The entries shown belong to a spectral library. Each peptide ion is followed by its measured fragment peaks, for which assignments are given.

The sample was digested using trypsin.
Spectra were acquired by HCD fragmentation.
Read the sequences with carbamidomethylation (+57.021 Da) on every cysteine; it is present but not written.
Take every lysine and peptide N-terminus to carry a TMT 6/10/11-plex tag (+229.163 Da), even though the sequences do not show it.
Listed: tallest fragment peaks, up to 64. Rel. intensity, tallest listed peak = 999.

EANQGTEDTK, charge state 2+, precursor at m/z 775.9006
[173.1484] 70
[175.1551] 36
[176.1582] 53
[186.1515] 46
[188.1585] 81
[230.1689] 999 tag ion
[248.1788] 32
[258.1059] 35
[273.2109] 38
[301.2054] 41
[329.1438] 29
[331.2155] 209 a1
[358.2263] 46
[359.2106] 417 b1
[376.2735] 330 y1
[401.2678] 39
[402.2523] 103 a2
[429.2637] 71
[430.2469] 179 b2
[447.2737] 43
[447.3105] 120
[477.3201] 638 y2
[502.3144] 33
[516.2938] 59 a3
[518.3461] 43
[530.3105] 91
[544.2891] 278 b3
[561.3149] 105
[592.3462] 159 y3
[601.3456] 41
[619.3547] 39
[644.3516] 152 a4
[672.3459] 171 b4
[721.3875] 118 y4
[729.3682] 124 b5
[753.8871] 65
[757.4343] 55
[766.8955] 140 prec-H2O++
[767.3875] 285 prec-NH3++
[802.4175] 48 a6
[822.4336] 76 y5
[830.4127] 101 b6
[879.4545] 252 y6
[931.4580] 34 a7
[959.4557] 105 b7
[989.5036] 50 y7-H2O
[990.4858] 81 y7-NH3
[1002.4960] 30
[1007.5125] 72 y7
[1057.4508] 70 b8-NH3
[1074.4818] 441 b8
[1104.5292] 41 y8-NH3
[1121.5568] 118 y8
[1175.5330] 54 b9
[1192.5913] 131 y9
[1193.5402] 54
[1303.6234] 33
[1321.6322] 75
[1375.6520] 96
[1376.6476] 124
[1378.6562] 92
[1392.6676] 114
[1393.6708] 497
[1395.6804] 314
Match confidence: 99%

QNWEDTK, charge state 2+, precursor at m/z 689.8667
[135.7348] 22
[158.1350] 27
[159.0905] 27 Imm-W
[173.1482] 76
[175.1550] 70
[176.1585] 99
[186.1516] 69
[188.1582] 146
[229.1656] 23
[230.1688] 999 tag ion
[247.1953] 80
[248.1792] 17
[273.1327] 36 int NW-CO
[301.1271] 39 int NW
[330.2317] 268 a1
[358.2266] 370 b1
[375.2531] 38
[376.2733] 215 y1
[427.2466] 22
[430.1695] 25 int NWE
[433.2949] 25
[444.2738] 97 a2
[459.3084] 17 y2-H2O
[472.2687] 299 b2
[473.2518] 20
[477.3201] 703 y2
[574.3348] 28 y3-H2O
[592.3460] 236 y3
[613.3247] 22
[630.3516] 216 a3
[658.3461] 152 b3
[666.8636] 18
[667.8524] 19
[680.8604] 39 prec-H2O++
[681.3533] 174 prec-NH3++
[703.3752] 43 y4-H2O
[721.3871] 219 y4
[731.3700] 18
[759.3925] 59 a4
[770.3606] 23 b4-NH3
[787.3876] 175 b4
[830.4280] 45
[864.3823] 28
[885.3859] 70 b5-NH3
[902.4130] 475 b5
[907.4643] 167 y5
[917.4515] 17
[975.4651] 22 a6
[987.4510] 16
[1003.4594] 65 b6
[1004.4818] 67 y6-NH3
[1020.4883] 17
[1021.5114] 233 y6
[1064.4708] 19
[1131.5583] 25
[1132.5403] 45
[1149.5645] 91
[1186.5625] 26
[1203.5807] 90
[1204.5767] 119
[1206.5874] 75
[1220.5999] 142
[1221.6008] 459
[1223.6111] 320
Match confidence: 99%